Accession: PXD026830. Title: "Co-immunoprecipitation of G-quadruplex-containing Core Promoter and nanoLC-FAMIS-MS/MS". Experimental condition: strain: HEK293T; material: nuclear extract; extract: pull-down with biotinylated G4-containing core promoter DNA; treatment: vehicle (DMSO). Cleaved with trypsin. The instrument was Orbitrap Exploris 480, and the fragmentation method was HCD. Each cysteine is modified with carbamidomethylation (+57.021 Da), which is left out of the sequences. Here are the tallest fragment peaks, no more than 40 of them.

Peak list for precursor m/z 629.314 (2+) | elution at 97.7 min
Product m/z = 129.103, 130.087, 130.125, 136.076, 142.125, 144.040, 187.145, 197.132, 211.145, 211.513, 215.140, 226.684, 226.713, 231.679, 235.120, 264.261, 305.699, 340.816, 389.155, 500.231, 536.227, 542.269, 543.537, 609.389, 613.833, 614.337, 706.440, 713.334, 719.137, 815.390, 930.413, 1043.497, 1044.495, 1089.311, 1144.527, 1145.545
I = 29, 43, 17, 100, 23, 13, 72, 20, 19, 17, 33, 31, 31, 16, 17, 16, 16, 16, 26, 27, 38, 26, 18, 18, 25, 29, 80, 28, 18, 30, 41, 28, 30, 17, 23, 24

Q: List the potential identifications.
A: ITLDCIMTYK - 0.99

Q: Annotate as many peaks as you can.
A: y_1-H2O (129.10), y_1-NH3 (130.09), Imm-Y (136.08), a_2 (187.15), b_2-H2O (197.13), b_2 (215.14), internal LDC (389.16), y_4 (542.27), y_6 (815.39), y_7 (930.41), y_8 (1043.50), y_8 isotope (1044.50), y_9 (1144.53)

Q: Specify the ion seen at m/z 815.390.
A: Ion y_6 is the peak at m/z 815.390: the last 6 residues (CIMTYK), charge 1+.

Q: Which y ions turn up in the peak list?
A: y4, y6, y7, y8 and y9.

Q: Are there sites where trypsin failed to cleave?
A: Missed sites: 0.

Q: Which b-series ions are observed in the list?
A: b2.